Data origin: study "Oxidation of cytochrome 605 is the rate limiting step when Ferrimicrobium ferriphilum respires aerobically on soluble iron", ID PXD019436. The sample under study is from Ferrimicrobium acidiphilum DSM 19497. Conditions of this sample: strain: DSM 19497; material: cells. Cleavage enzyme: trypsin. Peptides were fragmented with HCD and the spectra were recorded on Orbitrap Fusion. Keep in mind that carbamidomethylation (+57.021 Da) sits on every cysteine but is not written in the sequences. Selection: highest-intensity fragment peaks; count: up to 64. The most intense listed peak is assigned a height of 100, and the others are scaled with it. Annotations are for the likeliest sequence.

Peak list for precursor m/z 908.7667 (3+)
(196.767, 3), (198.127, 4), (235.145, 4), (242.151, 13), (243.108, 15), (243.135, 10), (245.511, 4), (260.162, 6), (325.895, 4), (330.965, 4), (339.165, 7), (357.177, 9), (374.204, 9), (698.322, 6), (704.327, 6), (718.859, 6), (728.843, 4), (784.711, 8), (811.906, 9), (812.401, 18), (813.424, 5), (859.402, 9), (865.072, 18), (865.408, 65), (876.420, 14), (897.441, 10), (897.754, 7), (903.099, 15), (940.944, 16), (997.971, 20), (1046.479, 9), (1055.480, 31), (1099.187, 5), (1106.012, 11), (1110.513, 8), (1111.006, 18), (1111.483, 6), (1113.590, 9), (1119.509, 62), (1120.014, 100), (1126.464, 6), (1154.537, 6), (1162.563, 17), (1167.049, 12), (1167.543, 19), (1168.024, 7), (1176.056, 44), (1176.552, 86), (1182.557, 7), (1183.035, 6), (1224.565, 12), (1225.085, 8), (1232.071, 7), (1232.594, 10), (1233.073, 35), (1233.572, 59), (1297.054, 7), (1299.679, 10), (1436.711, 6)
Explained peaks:
| m/z | ion |
|---|---|
| 260.162 | y2 +QL |
| 374.204 | y3 +N |
| 1106.012 | y19²⁺ |
| 1113.590 | b10 |
| 1299.679 | b11 +W |
| 1436.711 | b12 +H |
| 718.859 | b12²⁺ |
| 811.906 | b14²⁺ +GE |
| 876.420 | b15²⁺ +E |
| 940.944 | b16²⁺ +E |
| 997.971 | b17²⁺ +N |
| 1055.480 | b18²⁺ +D |
| 1119.509 | b19²⁺ +Q |
| 1176.056 | b20²⁺ +L |
| 1233.073 | b21²⁺ +N |
| 242.151 | y2-H2O |
| 243.135 | y2-NH3 |
| 357.177 | y3-NH3 |
| 1046.479 | b18-H2O²⁺ |
| 1110.513 | b19-H2O²⁺ |
| 1111.006 | b19-NH3²⁺ |
| 1167.049 | b20-H2O²⁺ |
| 1167.543 | b20-NH3²⁺ |
| 1224.565 | b21-NH3²⁺ |
| 903.099 | precursor-NH3³⁺ |
| 243.108 | int(NQ) |
| 1120.014 | b19²⁺ 13C |
| 1176.552 | b20²⁺ 13C |
| 1233.572 | b21²⁺ 13C |
Peptide call: ERVEQSLASIWHGEEENDQLNQL - 0.99
PTMs: none
Chemical formula: C115H178N34O43
Calculated monoisotopic mass: 2723.2787 Da
Intensity explained: 71%
Neutral mass: 2723.278 Da
Peptide ends: one end was not made by the enzyme